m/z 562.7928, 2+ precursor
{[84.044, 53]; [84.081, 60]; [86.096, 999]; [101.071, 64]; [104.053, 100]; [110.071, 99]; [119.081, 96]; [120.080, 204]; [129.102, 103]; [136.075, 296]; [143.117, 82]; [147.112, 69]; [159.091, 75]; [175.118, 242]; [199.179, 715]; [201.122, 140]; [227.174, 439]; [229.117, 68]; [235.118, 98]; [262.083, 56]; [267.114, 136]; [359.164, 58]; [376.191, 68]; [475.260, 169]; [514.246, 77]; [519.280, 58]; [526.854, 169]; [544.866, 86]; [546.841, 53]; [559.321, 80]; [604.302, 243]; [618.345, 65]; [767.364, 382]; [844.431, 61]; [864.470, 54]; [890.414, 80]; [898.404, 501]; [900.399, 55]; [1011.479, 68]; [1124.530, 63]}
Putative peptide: LIMYEVSNR
Certainty: fair, 65%
Alternatives: LMIYEVSNR (speculative, 5%)
Measured neutral mass: 1123.571 Da
Assignments under the best match:
175.118,y(1)
376.191,y(3)
475.260,y(4)
604.302,y(5)
767.364,y(6)
898.404,y(7)
1011.479,y(8)
227.174,b(2)
359.164,y(3)-NH3
199.179,a(2)
201.122,internal EV-CO
229.117,internal EV
84.044,Imm-E-H2O
86.096,Imm-L/I
104.053,Imm-M
136.075,Imm-Y

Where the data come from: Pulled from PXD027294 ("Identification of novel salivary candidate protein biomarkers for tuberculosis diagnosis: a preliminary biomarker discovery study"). Source organism: Homo sapiens. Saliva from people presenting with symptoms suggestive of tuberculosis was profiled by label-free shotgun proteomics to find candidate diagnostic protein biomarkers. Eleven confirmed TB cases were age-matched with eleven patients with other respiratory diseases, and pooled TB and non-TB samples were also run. Protein cleavage by trypsin. The fragmentation method was HCD, and the measurements were made on Q Exactive.